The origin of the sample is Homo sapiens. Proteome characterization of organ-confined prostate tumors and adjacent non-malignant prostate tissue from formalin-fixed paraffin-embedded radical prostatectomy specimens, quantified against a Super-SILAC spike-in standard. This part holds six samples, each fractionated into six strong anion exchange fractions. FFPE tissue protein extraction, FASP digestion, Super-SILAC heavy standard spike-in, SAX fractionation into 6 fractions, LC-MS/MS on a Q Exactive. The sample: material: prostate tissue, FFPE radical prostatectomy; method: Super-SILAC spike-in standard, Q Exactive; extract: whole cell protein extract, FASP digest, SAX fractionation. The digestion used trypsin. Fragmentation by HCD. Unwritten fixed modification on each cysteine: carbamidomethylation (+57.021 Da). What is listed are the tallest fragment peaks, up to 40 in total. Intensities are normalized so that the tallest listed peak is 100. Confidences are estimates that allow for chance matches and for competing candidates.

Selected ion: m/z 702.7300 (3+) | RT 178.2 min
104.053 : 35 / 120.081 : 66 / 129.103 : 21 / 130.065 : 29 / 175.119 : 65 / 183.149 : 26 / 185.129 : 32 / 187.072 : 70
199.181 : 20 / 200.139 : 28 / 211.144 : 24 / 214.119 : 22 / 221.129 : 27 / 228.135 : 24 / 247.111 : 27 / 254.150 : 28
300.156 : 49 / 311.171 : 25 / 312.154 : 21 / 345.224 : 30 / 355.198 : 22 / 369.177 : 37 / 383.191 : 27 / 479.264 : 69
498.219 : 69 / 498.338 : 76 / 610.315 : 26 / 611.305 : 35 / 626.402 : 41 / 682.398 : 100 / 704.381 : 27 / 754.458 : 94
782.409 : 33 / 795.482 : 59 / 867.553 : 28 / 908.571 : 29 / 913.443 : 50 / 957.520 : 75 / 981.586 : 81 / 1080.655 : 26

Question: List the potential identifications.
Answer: QTGLLDPGMLVNIQQPLIR (near certain, 99%)

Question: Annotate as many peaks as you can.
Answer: 104.053 [imm M]; 175.119 [y1]; 383.191 [b4-17]; 498.338 [y4]; 610.315 [b6-18]; 611.305 [b6-17]; 626.402 [y5]; 754.458 [y6]; 782.409 [b8]; 867.553 [y7]; 913.443 [b9]; 981.586 [y8]; 1080.655 [y9]